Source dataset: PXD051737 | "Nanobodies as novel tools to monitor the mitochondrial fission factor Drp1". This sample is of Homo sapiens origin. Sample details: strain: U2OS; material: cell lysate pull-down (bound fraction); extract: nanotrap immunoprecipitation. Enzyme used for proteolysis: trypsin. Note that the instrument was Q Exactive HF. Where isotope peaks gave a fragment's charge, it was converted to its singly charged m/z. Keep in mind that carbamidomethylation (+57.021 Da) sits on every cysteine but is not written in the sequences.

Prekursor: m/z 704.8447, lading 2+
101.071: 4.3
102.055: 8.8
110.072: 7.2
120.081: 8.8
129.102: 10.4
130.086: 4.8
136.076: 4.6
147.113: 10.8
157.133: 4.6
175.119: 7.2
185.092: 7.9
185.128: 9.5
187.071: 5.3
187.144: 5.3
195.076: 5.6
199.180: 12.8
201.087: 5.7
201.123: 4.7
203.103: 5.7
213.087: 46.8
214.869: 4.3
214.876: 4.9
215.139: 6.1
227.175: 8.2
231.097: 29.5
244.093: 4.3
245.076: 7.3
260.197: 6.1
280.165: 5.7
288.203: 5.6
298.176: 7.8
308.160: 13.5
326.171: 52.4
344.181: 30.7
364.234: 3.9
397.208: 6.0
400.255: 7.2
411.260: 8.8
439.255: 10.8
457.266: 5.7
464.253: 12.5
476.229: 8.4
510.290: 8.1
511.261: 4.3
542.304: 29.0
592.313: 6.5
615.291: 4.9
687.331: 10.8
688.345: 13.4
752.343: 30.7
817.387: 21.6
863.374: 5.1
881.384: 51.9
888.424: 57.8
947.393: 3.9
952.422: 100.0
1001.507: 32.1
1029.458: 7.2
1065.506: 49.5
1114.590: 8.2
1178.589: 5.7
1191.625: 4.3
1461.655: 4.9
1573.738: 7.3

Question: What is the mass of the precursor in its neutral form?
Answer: With 1.00728 as the proton mass, (m/z − 1.00728) × 2 = 1407.675 Da.

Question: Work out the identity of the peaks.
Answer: 147.113 is y1, 260.197 is y2, 464.253 is y4, 592.313 is y5, 752.343 is y6, 881.384 is y7, 952.422 is y8, 1065.506 is y9, 1178.589 is y10, 231.097 is b2, 344.181 is b3, 457.266 is b4, 129.102 is y1-H2O, 130.086 is y1-NH3, 400.255 is y4-CH4SO, 688.345 is y6-CH4SO, 817.387 is y7-CH4SO, 863.374 is y7-H2O, 888.424 is y8-CH4SO, 1001.507 is y9-CH4SO, 1114.590 is y10-CH4SO, 213.087 is b2-H2O, 326.171 is b3-H2O, 439.255 is b4-H2O, 510.290 is b5-H2O, 102.055 is a1, 203.103 is a2, 157.133 is int(LA-CO), 185.128 is int(LA), 187.144 is int(TI-CO), 199.180 is int(IL-CO), 201.087 is int(AE), 215.139 is int(TI), 227.175 is int(IL), 101.071 is imm Q

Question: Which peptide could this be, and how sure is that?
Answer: ETILAECQGM[+15.9949]IK
Confidence: 99%
Also possible: n/a

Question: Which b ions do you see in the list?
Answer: b2, b3 and b4.

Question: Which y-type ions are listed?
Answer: y1, y2, y4, y5, y6, y7, y8, y9 and y10.

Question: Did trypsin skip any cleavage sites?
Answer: None.

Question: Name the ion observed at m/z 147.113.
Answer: It is y1 at m/z 147.113: the last residue (K), charge 1+.